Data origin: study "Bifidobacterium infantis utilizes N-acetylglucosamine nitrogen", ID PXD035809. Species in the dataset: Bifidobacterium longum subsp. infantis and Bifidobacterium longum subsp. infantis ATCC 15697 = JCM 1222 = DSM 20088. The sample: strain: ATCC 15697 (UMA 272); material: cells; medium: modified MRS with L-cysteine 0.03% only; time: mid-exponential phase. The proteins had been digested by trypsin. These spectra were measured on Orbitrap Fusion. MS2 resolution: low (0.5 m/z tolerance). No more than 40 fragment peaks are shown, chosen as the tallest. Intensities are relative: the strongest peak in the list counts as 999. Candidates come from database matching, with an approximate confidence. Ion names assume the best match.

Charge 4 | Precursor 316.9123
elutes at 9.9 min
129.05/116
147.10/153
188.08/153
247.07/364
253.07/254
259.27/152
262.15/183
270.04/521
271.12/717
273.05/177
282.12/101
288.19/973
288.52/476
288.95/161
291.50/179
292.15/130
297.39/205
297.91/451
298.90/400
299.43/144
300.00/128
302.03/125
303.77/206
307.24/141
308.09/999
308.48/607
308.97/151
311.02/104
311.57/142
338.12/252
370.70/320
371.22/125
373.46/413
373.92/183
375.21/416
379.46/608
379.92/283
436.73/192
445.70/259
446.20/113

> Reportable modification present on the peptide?
The answer is no.

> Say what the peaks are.
  147.10 y1
  262.15 y2
  375.21 y3
  370.70 y6^2
  253.07 b2
  445.70 b8^2
  129.05 y1-H2O

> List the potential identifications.
1. DHSGKVEHLDK, 99%